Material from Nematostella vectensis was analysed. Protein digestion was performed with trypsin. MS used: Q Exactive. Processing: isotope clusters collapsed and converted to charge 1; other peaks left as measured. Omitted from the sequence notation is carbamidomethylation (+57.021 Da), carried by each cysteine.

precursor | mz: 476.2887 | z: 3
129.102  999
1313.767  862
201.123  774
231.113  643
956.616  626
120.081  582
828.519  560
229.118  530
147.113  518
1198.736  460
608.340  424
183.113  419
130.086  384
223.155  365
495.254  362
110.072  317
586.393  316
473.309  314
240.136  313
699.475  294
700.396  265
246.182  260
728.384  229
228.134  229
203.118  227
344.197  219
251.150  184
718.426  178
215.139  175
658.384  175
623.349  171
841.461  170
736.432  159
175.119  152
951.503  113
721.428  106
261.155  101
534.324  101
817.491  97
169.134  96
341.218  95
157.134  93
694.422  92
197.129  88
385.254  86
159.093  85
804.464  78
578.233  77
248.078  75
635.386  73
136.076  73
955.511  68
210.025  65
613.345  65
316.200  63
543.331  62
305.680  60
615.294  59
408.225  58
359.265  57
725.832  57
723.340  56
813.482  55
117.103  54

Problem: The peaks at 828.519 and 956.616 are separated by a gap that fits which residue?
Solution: The residue matching the gap of 128.097 is lysine (K), residue mass 128.095.

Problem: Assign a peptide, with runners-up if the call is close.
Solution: LDLEKEIINLVK [confident, 99%]

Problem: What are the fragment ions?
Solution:
* 129.10 = y1-H2O+
* 130.09 = y1-NH3+
* 147.11 = y1+
* 201.12 = a2+
* 228.13 = internal IN
* 229.12 = b2+
* 246.18 = y2+
* 341.22 = internal IIN
* 359.27 = y3+
* 473.31 = y4+
* 534.32 = y9-H2O++
* 543.33 = y9++
* 586.39 = y5+
* 699.48 = y6+
* 728.38 = b6+
* 828.52 = y7+
* 841.46 = b7+
* 956.62 = y8+
* 1198.74 = y10+
* 1313.77 = y11+

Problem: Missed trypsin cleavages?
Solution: 1 in total, after K5.

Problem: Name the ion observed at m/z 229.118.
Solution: That peak, m/z 229.118, is b2+: the first 2 residues (LD), charge 1+.

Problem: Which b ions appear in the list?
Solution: b2, b6 and b7.

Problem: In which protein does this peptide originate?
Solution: ADF-H domain-containing protein (NEMVEDRAFT_v1g181605, A7RT59), residues 206 to 217.